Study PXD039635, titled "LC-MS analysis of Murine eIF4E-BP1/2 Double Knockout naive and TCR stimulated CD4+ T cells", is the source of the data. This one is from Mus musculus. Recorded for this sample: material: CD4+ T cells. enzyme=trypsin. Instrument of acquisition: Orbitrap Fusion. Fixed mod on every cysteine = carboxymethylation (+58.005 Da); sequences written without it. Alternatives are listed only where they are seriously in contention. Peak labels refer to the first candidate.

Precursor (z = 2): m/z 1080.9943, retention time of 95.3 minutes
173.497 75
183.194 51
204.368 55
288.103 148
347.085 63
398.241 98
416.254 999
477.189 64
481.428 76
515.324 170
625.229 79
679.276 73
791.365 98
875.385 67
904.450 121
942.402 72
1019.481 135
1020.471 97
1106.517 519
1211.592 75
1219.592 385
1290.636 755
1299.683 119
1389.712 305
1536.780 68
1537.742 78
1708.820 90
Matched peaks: 288.103: b3-H2O | 398.241: y4-H2O | 416.254: y4 | 515.324: y5 | 625.229: b6 | 791.365: y7 | 904.450: y8 | 942.402: b9 | 1019.481: y9 | 1106.517: y10 | 1219.592: y11 | 1290.636: y12 | 1389.712: y13 | 1536.780: y14 | 1708.820: y16
Best candidate: MSSFGDFVALSDICDVPTAK
Match probability: 99%
Not ruled out: none in contention
Modified residues: only the fixed ones
Elemental formula: C94H145N21O33S2
Share of listed intensity explained: 82%
Backbone bonds with an ion: 11 of 19
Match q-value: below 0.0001
Protein match: Bifunctional purine biosynthesis protein ATIC (Atic, Q9CWJ9)
Position in protein: 312-331
Taxon: Mus musculus
Stretches of unproven order: M1-F4, G5-D6, C14-D15, P17-K20